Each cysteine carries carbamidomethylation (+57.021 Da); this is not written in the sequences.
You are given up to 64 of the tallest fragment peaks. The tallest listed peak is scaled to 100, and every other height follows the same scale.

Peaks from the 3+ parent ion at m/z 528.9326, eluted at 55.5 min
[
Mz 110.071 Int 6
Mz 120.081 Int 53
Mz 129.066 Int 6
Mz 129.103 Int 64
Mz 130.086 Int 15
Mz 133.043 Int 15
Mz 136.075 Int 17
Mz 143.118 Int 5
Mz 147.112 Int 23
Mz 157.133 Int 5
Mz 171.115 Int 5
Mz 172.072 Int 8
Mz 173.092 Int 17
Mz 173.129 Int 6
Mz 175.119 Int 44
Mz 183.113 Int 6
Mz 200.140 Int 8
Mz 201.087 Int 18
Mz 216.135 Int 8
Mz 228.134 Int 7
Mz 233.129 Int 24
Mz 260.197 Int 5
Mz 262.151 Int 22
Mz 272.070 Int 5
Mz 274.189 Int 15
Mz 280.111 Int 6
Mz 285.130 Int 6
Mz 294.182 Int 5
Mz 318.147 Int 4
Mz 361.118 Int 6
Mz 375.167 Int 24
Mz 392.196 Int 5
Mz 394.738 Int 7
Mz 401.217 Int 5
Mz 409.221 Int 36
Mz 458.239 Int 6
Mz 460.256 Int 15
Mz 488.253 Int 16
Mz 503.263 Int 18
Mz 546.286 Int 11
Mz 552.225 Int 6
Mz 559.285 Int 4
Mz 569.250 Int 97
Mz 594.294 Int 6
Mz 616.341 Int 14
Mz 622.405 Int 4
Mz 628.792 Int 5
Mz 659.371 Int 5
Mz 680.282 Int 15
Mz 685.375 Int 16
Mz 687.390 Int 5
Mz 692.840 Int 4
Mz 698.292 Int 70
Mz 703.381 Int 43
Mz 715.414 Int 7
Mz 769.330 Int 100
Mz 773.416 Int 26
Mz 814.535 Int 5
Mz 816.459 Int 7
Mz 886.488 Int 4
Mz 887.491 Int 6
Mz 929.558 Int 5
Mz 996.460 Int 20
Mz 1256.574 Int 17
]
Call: LSKPYGGIAECFSR (prob. 0.99)
Chemical formula: C70H109N19O21S
Precursor mass error: -0.4 ppm
Cleavages seen: 10 of 13
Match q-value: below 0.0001
Fragment matches:
Imm-F 120.081
Imm-C(cam) 133.043
Imm-Y 136.075
int. GI-CO 143.118
int. GI 171.115
int. AE-CO 173.092
a2 173.129
y1 175.119
b2-H2O 183.113
int. AE 201.087
int. SK 216.135
int. GGI 228.134
y2 262.151
y4^2 285.130
int. PYG 318.147
int. AEC 361.118
int. PYGG 375.167
y3-NH3 392.196
y3 409.221
int. PYGGI 488.253
y4-NH3 552.225
int. PYGGIA 559.285
y4 569.250
y11^2 628.792
y5-H2O 680.282
b7-H2O 685.375
y12^2 692.840
y5 698.292
b7 703.381
y6 769.330
b8 816.459
b9 887.491
y9 996.460
y11 1256.574

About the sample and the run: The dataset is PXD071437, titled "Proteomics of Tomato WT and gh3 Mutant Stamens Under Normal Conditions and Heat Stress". Sample source (organism): Solanum lycopersicum. Recorded for this sample: strain: Micro-Tom; material: stamens from 10 mm floral buds. The proteins underwent trypsin digestion. The mass spectrometer was Q Exactive.